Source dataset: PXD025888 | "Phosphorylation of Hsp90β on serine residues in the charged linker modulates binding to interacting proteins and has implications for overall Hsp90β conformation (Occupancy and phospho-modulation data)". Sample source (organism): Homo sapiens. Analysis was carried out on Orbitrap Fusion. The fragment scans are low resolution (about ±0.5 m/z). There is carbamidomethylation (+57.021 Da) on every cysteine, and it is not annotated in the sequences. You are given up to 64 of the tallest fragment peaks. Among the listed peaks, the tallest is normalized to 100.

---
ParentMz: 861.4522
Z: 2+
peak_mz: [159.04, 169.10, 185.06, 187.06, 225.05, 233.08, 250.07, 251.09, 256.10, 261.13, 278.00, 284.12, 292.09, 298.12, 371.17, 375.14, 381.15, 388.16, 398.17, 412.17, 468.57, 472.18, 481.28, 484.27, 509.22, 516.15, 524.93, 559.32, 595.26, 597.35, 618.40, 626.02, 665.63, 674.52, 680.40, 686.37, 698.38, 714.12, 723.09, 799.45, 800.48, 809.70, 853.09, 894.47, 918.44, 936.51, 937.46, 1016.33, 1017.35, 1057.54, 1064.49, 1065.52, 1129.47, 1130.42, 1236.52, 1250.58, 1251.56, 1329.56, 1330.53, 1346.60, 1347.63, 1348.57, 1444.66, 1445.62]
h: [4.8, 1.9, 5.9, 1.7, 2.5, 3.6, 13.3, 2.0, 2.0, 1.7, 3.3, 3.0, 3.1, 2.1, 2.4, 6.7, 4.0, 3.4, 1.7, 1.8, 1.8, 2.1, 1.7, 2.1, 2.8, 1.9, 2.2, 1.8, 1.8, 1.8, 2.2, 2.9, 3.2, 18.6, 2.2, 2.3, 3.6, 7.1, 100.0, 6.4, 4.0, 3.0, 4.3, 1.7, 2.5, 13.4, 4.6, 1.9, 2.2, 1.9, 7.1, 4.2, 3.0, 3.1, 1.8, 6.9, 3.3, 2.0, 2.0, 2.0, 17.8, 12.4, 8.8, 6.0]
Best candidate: NYPPWQHTTLSVLR(+10)
Reliability: very high
Mods: a heavy SILAC label on R14
Molecular formula: C73[13C]6H118N18[15N]4O21
Precursor error: -1.5 ppm
Explained intensity: 75%
Bonds covered: 11 of 13
Protein: Leucine--tRNA ligase, cytoplasmic (LARS1, Q9P2J5)
Species: Homo sapiens
Fragment ions: y1 185.06; y2 298.12; y4 484.27; y5 597.35; y6 698.38; y7 799.45; y8 936.51; y9 1064.49; y10 1250.58; y11 1347.63; y11++ 674.52; y12 1444.66; y12++ 723.09; b2 278.00; b3 375.14; b4 472.18; y6-H2O 680.40; y8-H2O 918.44; y11-H2O 1329.56; a2 250.07; immonium W 159.04; y7 isotope 800.48; y8 isotope 937.46; y9 isotope 1065.52; y10 isotope 1251.56; y11-H2O isotope 1330.53; y11 isotope 1348.57; y12 isotope 1445.62